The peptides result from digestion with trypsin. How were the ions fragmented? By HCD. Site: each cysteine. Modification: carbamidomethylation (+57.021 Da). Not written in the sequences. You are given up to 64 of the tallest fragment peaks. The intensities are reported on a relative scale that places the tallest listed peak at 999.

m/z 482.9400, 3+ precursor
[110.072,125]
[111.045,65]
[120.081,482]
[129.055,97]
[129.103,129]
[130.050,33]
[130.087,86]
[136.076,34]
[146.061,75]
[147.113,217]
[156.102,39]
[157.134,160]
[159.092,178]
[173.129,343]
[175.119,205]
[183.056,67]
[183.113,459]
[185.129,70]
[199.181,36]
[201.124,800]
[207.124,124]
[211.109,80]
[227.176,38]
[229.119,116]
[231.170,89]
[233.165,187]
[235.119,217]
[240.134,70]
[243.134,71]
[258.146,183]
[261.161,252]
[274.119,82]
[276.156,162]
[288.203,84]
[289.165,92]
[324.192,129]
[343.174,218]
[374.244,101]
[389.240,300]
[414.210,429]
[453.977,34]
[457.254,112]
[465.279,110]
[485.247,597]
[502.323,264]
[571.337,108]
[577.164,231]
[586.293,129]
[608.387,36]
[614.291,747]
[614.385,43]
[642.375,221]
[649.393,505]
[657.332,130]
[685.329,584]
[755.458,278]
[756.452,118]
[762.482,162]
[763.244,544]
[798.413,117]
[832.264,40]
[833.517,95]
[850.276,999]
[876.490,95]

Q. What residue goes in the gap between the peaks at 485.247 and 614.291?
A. A residue mass of 129.043, that of glutamate (E), matches the observed gap of 129.044.

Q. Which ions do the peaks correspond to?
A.
147.113,y1 +K
276.156,y2 +E
389.240,y3 +L
502.323,y4 +L
649.393,y5 +F
762.482,y6 +L
833.517,y7 +A
343.174,b3 +RAD
414.210,b4 +A
485.247,b5 +A
614.291,b6 +E
685.329,b7 +A
798.413,b8 +L
129.103,y1-H2O
130.087,y1-NH3
258.146,y2-H2O
457.254,a5
586.293,a6
657.332,a7
374.244,internal LFL
120.081,immonium F

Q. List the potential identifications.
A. RADAAEALFLLEK, secure